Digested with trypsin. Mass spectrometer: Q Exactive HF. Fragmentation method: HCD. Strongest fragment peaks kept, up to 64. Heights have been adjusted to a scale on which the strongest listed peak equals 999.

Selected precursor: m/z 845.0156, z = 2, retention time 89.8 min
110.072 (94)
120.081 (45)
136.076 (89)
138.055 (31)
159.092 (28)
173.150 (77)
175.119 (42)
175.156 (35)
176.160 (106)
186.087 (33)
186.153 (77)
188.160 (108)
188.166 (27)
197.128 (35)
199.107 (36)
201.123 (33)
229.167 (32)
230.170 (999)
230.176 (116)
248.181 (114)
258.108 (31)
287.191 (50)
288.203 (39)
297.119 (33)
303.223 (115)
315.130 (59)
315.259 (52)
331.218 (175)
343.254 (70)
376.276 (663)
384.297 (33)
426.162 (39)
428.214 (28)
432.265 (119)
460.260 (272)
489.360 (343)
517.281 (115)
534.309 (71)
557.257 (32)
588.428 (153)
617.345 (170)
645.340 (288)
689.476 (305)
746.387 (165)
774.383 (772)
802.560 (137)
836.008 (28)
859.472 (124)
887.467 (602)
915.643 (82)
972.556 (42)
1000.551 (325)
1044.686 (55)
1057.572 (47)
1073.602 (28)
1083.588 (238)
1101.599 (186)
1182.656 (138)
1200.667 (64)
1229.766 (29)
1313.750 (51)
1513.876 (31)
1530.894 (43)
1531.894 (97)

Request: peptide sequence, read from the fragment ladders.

The precursor ion (m/z 845.0156, charge 2+) has a neutral mass of 1688.017 Da.

Take water plus a proton (19.018) as the start and read the y series from the C-terminus:
y1 376.276: +357.258 = K(+229.16)
y2 489.360: +113.084 = L/I
y3 588.428: +99.068 = V
y4 689.476: +101.048 = T
y5 802.560: +113.084 = L/I
y6 915.643: +113.083 = L/I
y7 1044.686: +129.043 = E
y9 1229.766: +185.080 = a gap consistent with A + N, or G + Q
Step from the final y ion to the whole peptide (MH+): 459.26 = a gap consistent with E + T, or M + V, after taking off the terminal +229.16

b fragments, read from the N-terminus, starting with one proton (1.007):
b1 331.218: +330.211 = T with the terminal +229.16
b2 460.260: +129.042 = E
b3 517.281: +57.021 = G
b4 645.340: +128.059 = Q
b5 774.383: +129.043 = E
b6 887.467: +113.084 = L/I
b7 1000.551: +113.084 = L/I
b8 1101.599: +101.048 = T
b9 1200.667: +99.068 = V
b10 1313.750: +113.083 = L/I
Last b ion to whole peptide (MH+, less water): 357.26 = K(+229.16)

With a calculated mass of 1688.013 Da, [TMT6plex]-TEGQELITVIK[TMT6plex] is the matched peptide. The mass differences alone cannot distinguish L from I.

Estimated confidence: very strong
What each peak is:
ion	m/z
whole tag	230.170
b5	774.383
y1	376.276
b6	887.467
y2	489.360
b7	1000.551
y4	689.476
b4	645.340
b2	460.260
b8-H2O	1083.588
b8	1101.599
b1	331.218
a4	617.345
a5	746.387
y3	588.428
b9-H2O	1182.656
y5	802.560
a6	859.472
a2	432.265
a1	303.223
b3	517.281
y6	915.643
b9	1200.667
int EGQ	315.130
y7	1044.686
b10	1313.750
a7	972.556
int EGQ-H2O	297.119
int TV	201.123
int GQ	186.087
int QE	258.108
y9	1229.766
p-H2O(2+)	836.008
int GQEL	428.214
a8	1073.602